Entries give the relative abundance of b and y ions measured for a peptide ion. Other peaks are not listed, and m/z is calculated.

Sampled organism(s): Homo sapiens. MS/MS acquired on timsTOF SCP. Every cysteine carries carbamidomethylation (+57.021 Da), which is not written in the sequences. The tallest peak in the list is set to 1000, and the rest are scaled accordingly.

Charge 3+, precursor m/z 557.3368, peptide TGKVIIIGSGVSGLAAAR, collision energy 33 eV
(317.1932,709) <y3>
(386.2398,886) <b4>
(388.2303,494) <y4>
(499.3239,583) <b5>
(501.3144,279) <y5>
(558.3358,924) <y6>
(586.3433,1000) <y13 2+>
(612.4079,684) <b6>
(645.3679,823) <y7>
(725.4920,557) <b7>
(744.4363,392) <y8>
(801.4577,646) <y9>

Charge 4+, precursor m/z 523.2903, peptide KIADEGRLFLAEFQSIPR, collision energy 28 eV
(272.1717,475) <y2>
(313.2234,291) <b3>
(385.2558,291) <y3>
(442.2534,291) <b8 2+>
(472.2878,1000) <y4>
(474.2509,728) <y8 2+>
(515.7877,722) <b9 2+>
(572.3297,285) <b10 2+>
(600.3464,519) <y5>
(607.8482,329) <b11 2+>
(672.3695,57) <b12 2+>
(747.4148,443) <y6>
(770.4155,57) <b7>

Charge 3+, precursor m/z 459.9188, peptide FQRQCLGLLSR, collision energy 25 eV
(262.1510,556) <y2>
(360.6660,611) <b5 2+>
(375.2350,373) <y3>
(409.7313,603) <y7 2+>
(417.2080,167) <b6 2+>
(432.2354,421) <b3>
(488.3191,389) <y4>
(545.3406,651) <y5>
(551.8111,524) <y9 2+>
(560.2939,190) <b4>
(615.8404,1000) <y10 2+>
(658.4246,373) <y6>
(720.3246,460) <b5>
(818.4553,524) <y7>
(890.4301,325) <b7>
(1230.6736,71) <y10>

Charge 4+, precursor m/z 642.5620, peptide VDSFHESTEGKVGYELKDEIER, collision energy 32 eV
(302.1347,353) <b3>
(304.1616,647) <y2>
(395.2087,745) <y6 2+>
(417.2456,706) <y3>
(449.2031,716) <b4>
(451.7507,873) <y7 2+>
(452.1958,451) <b8 2+>
(516.2720,539) <y8 2+>
(546.2882,980) <y4>
(586.2620,373) <b5>
(609.2753,627) <b11 2+>
(626.3144,863) <y10 2+>
(661.3151,1000) <y5>
(675.8486,618) <y11 2+>
(715.3046,314) <b6>
(768.4069,745) <y13 2+>
(789.4101,627) <y6>
(802.3366,382) <b7>
(832.9282,265) <y14 2+>
(883.4520,863) <y15 2+>
(889.9152,510) <b16 2+>
(902.4942,676) <y7>
(1031.5367,186) <y8>
(1032.4269,520) <b9>